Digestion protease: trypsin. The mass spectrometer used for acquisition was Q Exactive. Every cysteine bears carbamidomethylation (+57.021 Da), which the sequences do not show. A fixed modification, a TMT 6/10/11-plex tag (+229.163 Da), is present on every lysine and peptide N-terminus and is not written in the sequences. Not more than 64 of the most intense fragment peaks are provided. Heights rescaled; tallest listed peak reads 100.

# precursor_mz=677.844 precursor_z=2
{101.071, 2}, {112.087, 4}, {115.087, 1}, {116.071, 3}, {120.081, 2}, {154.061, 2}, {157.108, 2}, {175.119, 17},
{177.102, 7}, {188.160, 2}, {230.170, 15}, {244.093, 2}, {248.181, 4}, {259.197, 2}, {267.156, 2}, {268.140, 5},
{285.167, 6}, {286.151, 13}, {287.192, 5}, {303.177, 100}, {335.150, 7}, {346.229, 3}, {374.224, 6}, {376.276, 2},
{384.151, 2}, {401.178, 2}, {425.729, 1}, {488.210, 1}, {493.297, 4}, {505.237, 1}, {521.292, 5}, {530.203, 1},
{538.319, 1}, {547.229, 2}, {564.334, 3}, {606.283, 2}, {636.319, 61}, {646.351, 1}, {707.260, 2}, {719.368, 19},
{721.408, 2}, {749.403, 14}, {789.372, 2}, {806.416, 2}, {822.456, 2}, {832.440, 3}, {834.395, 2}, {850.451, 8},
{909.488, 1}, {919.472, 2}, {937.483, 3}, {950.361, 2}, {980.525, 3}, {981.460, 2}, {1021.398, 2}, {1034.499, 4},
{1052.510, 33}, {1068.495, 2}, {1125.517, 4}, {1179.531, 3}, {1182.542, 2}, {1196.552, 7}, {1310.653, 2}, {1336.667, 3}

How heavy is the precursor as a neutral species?
Take the m/z, subtract 1.00728, multiply what remains by 2, and you get 1353.673 Da.

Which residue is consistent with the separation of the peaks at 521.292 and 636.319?
Peak-to-peak difference 115.027; matches aspartate (D), residue mass 115.027.

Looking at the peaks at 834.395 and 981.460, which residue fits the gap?
The distance between the peaks is 147.065, which fits the residue mass of phenylalanine (F), 147.068.

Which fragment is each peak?
175.119,y(1)+ +R
303.177,y(2)+ +Q
505.237,y(4)+ +SD
606.283,y(5)+ +T
719.368,y(6)+ +I
834.395,y(7)+ +D
981.460,y(8)+ +F
1068.495,y(9)+ +S
287.192,b(1)+ +G
374.224,b(2)+ +S
521.292,b(3)+ +F
636.319,b(4)+ +D
749.403,b(5)+ +I
850.451,b(6)+ +T
937.483,b(7)+ +S
1052.510,b(8)+ +D
157.108,y(1)-H2O+
285.167,y(2)-H2O+
286.151,y(2)-NH3+
401.178,y(3)-NH3+
488.210,y(4)-NH3+
832.440,b(6)-H2O+
919.472,b(7)-H2O+
1034.499,b(8)-H2O+
259.197,a(1)+
346.229,a(2)+
493.297,a(3)+
721.408,a(5)+
822.456,a(6)+
909.488,a(7)+
244.093,int DQ
101.071,Imm-Q
112.087,Imm-R-NH3
120.081,Imm-F
230.170,intact tag

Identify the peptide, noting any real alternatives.
GSFDITSDQR - very high, 99%